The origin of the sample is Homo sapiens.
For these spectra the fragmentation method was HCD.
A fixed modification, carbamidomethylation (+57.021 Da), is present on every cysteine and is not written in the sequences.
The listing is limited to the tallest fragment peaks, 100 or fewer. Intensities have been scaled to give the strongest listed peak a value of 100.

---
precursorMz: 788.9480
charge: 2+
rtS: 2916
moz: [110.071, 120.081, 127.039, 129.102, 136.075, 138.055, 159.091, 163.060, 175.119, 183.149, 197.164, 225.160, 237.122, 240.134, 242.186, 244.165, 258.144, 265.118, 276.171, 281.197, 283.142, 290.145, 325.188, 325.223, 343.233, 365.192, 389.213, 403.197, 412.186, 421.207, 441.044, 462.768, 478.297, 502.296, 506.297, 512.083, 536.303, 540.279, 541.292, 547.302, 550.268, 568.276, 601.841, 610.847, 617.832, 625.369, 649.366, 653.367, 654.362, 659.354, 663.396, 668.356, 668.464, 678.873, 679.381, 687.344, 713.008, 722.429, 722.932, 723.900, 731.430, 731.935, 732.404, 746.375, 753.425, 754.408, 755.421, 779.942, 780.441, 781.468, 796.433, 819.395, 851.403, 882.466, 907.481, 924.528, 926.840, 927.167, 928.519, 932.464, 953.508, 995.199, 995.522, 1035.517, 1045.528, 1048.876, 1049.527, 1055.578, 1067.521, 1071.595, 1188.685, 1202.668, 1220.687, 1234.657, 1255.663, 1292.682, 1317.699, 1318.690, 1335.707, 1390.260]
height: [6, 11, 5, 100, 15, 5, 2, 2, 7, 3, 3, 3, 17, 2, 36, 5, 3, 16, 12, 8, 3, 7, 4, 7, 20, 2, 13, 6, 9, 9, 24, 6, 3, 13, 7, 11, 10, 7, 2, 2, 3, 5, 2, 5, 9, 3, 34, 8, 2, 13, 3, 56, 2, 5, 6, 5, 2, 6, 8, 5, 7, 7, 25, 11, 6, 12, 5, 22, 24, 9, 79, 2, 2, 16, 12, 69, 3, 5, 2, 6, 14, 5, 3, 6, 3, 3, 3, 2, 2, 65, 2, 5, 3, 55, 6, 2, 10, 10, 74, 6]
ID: LKTYFKFFIVRD
Estimated confidence: very high, 99%
Mods: none; Molecular formula: C79H117N17O17; Theoretical neutral mass: 1575.8813 Da; Precursor mass error: +0.1 ppm; Bond coverage: 11 of 11; Species: Homo sapiens; Observed mass: 1575.881 Da; Stretches of unproven order: none
Fragment matches: imm(F) 120.08 | imm(Y) 136.08 | b2-NH3 225.16 | int. TY-CO 237.12 | b2 242.19 | int. TY 265.12 | int. FK 276.17 | y2 290.15 | b3-H2O 325.22 | b3 343.23 | y3 389.21 | int. TYF 412.19 | y7²⁺ 462.77 | a4 478.30 | y4 502.30 | b4 506.30 | y8²⁺ 536.30 | int. KTYF 540.28 | y9²⁺ 617.83 | a5 625.37 | y5 649.37 | b5 653.37 | y10-H2O²⁺ 659.35 | y10²⁺ 668.36 | b11²⁺ 722.43 | b11²⁺ iso1 722.93 | y11²⁺ 732.40 | parent-H2O²⁺ 779.94 | parent-H2O²⁺ iso1 780.44 | y6 796.43 | y7 924.53 | b7 928.52 | y8 1071.60 | b9 1188.69 | y9 1234.66 | y10-H2O 1317.70 | y10-NH3 1318.69 | y10 1335.71